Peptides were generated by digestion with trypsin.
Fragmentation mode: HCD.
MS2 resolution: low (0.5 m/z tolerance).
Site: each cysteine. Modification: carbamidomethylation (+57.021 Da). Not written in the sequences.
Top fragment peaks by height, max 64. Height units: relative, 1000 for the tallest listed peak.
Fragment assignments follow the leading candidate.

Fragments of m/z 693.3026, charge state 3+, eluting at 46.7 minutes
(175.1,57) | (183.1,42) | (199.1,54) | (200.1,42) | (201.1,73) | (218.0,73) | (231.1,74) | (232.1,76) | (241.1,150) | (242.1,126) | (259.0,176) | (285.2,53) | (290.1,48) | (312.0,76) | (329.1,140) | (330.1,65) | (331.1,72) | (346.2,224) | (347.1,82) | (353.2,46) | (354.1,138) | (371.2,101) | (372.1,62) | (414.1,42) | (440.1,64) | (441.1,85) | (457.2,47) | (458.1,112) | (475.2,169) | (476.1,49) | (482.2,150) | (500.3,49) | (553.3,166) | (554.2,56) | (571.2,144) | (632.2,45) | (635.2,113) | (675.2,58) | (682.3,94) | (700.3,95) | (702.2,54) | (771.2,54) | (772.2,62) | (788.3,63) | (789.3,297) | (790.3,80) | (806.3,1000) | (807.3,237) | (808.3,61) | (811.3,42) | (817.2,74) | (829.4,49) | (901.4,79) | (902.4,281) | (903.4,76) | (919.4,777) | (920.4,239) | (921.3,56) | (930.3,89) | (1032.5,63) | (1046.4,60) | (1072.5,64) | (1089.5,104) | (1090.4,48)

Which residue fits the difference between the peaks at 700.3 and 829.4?
That is a gap of 129.1, so it matches glutamate (E) (residue mass 129.0).

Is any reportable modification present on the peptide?
Negative.

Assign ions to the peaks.
175.1 [y1 +R]; 232.1 [y2 +G]; 346.2 [y3 +N]; 475.2 [y4 +E]; 635.2 [y5 +C]; 806.3 [y7 +NG]; 919.4 [y8 +L]; 1032.5 [y9 +I]; 1089.5 [y10 +G]; 259.0 [b2 +EE]; 500.3 [b4 +LQ]; 700.3 [b6 +AE]; 829.4 [b7 +E]; 1046.4 [b9 +CG]; 329.1 [y3-NH3]; 457.2 [y4-H2O]; 458.1 [y4-NH3]; 675.2 [y6-NH3]; 788.3 [y7-H2O]; 1072.5 [y10-NH3]; 241.1 [b2-H2O]; 354.1 [b3-H2O]; 482.2 [b4-H2O]; 553.3 [b5-H2O]; 682.3 [b6-H2O]; 811.3 [b7-H2O]; 231.1 [a2]; 571.2 [b5 or b10-H2O++]; 902.4 [y8-NH3 or y16-NH3++]; 476.1 [y4 isotope]; 807.3 [y7 isotope]; 920.4 [y8 isotope]; 1090.4 [y10 isotope]

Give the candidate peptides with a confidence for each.
EELQAEECGILNGCENGR
Confidence in the match: 0.99

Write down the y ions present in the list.
y1, y2, y3, y4, y5, y7, y8, y9 and y10.

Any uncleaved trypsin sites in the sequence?
No site was missed.

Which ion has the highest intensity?
m/z 806.3 is y7: the last 7 residues (NGCENGR), charge 1+.